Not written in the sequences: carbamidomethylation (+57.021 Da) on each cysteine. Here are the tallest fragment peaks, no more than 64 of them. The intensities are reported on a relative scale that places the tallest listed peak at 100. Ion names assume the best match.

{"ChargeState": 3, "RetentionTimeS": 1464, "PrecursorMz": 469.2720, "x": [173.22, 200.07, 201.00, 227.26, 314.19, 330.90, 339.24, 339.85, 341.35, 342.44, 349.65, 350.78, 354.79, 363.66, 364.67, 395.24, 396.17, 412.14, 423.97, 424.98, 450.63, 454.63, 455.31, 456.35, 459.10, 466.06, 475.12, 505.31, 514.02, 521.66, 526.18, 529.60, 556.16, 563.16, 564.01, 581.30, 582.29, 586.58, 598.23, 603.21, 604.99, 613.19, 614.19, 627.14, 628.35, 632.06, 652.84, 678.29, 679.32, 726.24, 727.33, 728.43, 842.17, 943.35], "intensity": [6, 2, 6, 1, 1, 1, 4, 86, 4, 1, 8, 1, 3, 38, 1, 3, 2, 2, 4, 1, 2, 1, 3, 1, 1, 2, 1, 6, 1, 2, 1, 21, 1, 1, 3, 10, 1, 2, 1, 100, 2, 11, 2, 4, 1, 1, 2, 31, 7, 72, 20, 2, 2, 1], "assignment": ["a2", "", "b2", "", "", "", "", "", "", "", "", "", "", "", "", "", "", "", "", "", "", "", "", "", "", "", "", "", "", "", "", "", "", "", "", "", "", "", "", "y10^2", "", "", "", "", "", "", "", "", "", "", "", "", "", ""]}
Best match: TVYVTPDKELIK (prob. 90%)
Mods: none; Molecular formula: C65H108N14O20; Calculated monoisotopic mass: 1404.7864 Da; Mass error: +5.5 ppm; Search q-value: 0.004; Observed mass: 1404.794 Da; Residues the ladder does not order: T1-V2, Y3-K12

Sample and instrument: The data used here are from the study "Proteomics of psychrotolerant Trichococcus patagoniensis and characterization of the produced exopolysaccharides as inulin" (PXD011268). Sample: Trichococcus patagoniensis. Sample details: strain: DSM 18806T; material: cells; treatment: growth at 0 °C; extract: French press lysate, in-gel tryptic digest; fraction: gel slice b. Proteins were cut into peptides with trypsin. Spectra were acquired by CID fragmentation; the instrument was LTQ Orbitrap. Fragment tolerance: 0.5 m/z.